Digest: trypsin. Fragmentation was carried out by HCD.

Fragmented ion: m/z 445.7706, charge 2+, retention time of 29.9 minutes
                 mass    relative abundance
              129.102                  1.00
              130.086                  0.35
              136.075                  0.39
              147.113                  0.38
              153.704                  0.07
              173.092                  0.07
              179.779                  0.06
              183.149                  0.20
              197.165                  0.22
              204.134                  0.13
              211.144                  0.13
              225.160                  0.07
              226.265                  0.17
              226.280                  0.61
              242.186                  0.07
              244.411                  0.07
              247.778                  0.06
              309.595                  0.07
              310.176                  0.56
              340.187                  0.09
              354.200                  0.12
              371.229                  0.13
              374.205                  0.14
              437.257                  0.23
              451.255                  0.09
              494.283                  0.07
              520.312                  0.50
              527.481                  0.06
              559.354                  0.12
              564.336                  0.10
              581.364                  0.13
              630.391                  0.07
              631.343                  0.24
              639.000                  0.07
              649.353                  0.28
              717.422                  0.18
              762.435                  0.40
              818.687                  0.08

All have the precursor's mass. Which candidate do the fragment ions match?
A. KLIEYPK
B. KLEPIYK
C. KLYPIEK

B, i.e. KLEPIYK. b and y ions that find a matching peak: 4 for A, 8 for B and 4 for C.

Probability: 98%
Ions assigned:
129.102 → y1-H2O
130.086 → y1-NH3
136.075 → immonium Y
147.113 → y1
183.149 → int PI-CO
211.144 → int PI
225.160 → b2-NH3
242.186 → b2
310.176 → y2
340.187 → int LEP
354.200 → b3-NH3
371.229 → b3
374.205 → int PIY
437.257 → precursor-NH3²⁺
451.255 → b4-NH3
520.312 → y4
564.336 → b5-NH3
581.364 → b5
631.343 → y5-H2O
649.353 → y5
762.435 → y6